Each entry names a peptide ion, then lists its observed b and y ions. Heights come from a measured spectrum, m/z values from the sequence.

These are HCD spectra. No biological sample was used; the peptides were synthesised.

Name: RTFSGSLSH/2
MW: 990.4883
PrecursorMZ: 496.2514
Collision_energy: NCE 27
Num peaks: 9
156.077 100 y1+
243.109 35 y2+
356.193 3 y3+
418.717 3 b8++
549.278 1 b5+
636.310 5 b6+
749.394 17 b7+
835.394 1 y8+
836.426 40 b8+

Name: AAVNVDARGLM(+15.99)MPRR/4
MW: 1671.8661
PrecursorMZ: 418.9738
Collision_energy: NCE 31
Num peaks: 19
143.081 23 b2+
175.119 23 y1+
187.109 4 y4+++
214.640 2 y3++
242.150 3 b3+
280.160 2 y4++
368.536 48 y9+++
406.878 7 y10+++
428.273 5 y3+
438.731 2 y7++
439.901 16 y11+++
477.915 100 y12+++
484.270 4 b10++
510.938 100 y13+++
534.617 33 y14+++
552.300 9 y9++
609.813 10 y10++
659.348 7 y11++
716.369 15 y12++

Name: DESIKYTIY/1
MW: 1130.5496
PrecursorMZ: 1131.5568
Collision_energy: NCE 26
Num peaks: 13
245.077 6 b2+
295.165 2 y2+
332.109 33 b3+
445.193 29 b4+
559.276 2 y4+
573.288 19 b5+
687.371 44 y5+
736.351 100 b6+
800.455 7 y6+
837.399 76 b7+
887.487 8 y7+
950.483 95 b8+
1016.530 8 y8+

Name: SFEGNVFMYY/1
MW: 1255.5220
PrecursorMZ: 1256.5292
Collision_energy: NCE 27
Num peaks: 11
235.108 13 b2+
345.145 26 y2+
364.150 11 b3+
421.172 7 b4+
476.185 6 y3+
535.215 27 b5+
623.253 9 y4+
634.283 100 b6+
781.352 34 b7+
912.392 26 b8+
1075.455 19 b9+

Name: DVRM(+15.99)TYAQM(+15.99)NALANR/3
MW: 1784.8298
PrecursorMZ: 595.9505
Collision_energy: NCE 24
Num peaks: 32
175.119 7 y1+
215.103 3 b2+
289.162 14 y2+
310.147 3 b5++
329.685 2 y6++
360.199 56 y3+
371.204 7 b3+
391.679 11 b6++
403.203 21 y7++
427.197 22 b7++
467.232 16 y8++
473.283 100 y4+
491.227 28 b8++
502.751 8 y9++
518.239 4 b4+
544.320 43 y5+
564.744 40 b9++
584.282 7 y10++
619.287 22 b5+
621.766 15 b10++
657.284 57 b11++
658.363 64 y6+
713.826 2 b12++
782.350 33 b6+
786.375 5 y13++
805.398 32 y7+
853.387 36 b7+
933.457 9 y8+
981.446 24 b8+
1004.494 5 y9+
1128.481 3 b9+
1313.561 1 b11+

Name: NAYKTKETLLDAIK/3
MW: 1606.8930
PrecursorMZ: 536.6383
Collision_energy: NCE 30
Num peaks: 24
147.113 82 y1+
186.087 39 b2+
260.197 18 y2+
331.234 25 y3+
336.718 6 y6++
349.151 12 b3+
387.242 6 y7++
418.219 6 b7++
446.261 32 y4+
515.811 8 y9++
525.285 24 b9++
559.345 58 y5+
566.335 19 y10++
578.293 7 b5+
630.382 44 y11++
672.429 24 y6+
674.859 15 b12++
711.914 100 y12++
731.401 11 b13++
747.432 49 y13++
773.477 26 y7+
902.519 22 y8+
1030.614 8 y9+
1131.662 14 y10+

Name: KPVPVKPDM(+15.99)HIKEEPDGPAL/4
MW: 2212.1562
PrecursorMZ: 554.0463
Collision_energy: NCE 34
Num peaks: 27
132.102 100 y1+
203.139 8 y2+
226.155 14 b2+
300.192 10 y3+
325.223 56 b3+
357.213 3 y4+
382.543 2 b10+++
422.276 2 b4+
431.263 5 b8++
521.345 10 b5+
548.964 10 b14+++
569.293 2 y6+
573.310 8 b10++
581.315 7 b15+++
619.657 5 b16+++
629.852 11 b11++
638.664 84 b17+++
649.440 6 b6+
671.015 9 b18+++
693.900 2 b12++
694.694 6 b19+++
695.694 3 y19+++
822.943 13 b14++
861.519 6 b8+
871.469 4 b15++
928.982 3 b16++
957.493 17 b17++

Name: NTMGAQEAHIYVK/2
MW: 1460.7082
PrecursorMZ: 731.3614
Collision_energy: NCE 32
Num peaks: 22
147.113 38 y1+
216.098 83 b2+
246.181 21 y2+
347.138 11 b3+
404.160 11 b4+
409.245 40 y3+
494.267 7 y8++
522.329 10 y4+
529.785 11 y9++
558.296 11 y10++
623.816 28 y11++
659.388 22 y5+
674.340 9 y12++
730.425 23 y6+
859.467 25 y7+
940.394 15 b9+
987.526 28 y8+
1053.478 14 b10+
1058.563 22 y9+
1115.584 100 y10+
1216.542 10 b11+
1246.625 46 y11+

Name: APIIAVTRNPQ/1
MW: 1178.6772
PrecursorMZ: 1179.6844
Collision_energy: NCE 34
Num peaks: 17
147.076 8 y1+
169.097 19 b2+
244.129 49 y2+
282.181 57 b3+
358.172 15 y3+
395.265 82 b4+
466.302 91 b5+
514.273 19 y4+
565.371 59 b6+
615.321 21 y5+
666.419 14 b7+
714.389 10 y6+
785.426 10 y7+
822.520 100 b8+
936.562 81 b9+
1011.595 6 y9+
1033.615 15 b10+